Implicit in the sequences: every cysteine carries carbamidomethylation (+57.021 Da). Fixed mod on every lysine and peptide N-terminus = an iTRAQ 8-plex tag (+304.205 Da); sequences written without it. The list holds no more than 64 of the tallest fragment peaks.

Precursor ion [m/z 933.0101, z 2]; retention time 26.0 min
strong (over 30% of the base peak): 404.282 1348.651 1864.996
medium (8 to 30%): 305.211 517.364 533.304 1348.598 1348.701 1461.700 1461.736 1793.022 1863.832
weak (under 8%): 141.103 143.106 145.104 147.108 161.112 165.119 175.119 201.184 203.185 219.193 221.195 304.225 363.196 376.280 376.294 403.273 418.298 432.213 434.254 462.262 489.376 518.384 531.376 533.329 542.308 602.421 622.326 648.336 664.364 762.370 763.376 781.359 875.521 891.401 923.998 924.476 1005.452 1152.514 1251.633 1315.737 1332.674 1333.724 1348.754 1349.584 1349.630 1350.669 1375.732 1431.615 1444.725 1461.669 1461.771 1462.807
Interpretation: VIPVFNENDAVSTR
Confidence: 99%
Calculated mass: 1863.9997 Da
Precursor error: +3.2 ppm
Matched intensity: 63%
Cleavages seen: 11 of 13
Peak identities: 1865.00 prec; 1348.65 y12; 404.28 b1; 517.36 b2; 1461.74 y13; 533.30 y5; 305.21 whole tag; 376.28 a1; 175.12 y1; 489.38 a2; 1005.45 y9; 924.00 prec-H2O^2; 648.34 y6; 1444.73 y13-NH3; 891.40 y8; 462.26 y4; 1152.51 y10; 363.20 y3; 762.37 y7; 924.48 prec-NH3^2

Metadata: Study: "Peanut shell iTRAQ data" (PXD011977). Organism: Arachis hypogaea. Experimental condition: run type: fraction series; material: shell; extract: high-pH reversed-phase peptide fraction; itraq channels: mixed treatment conditions. The peptides come from proteins digested with trypsin. Instrument used: TripleTOF 5600.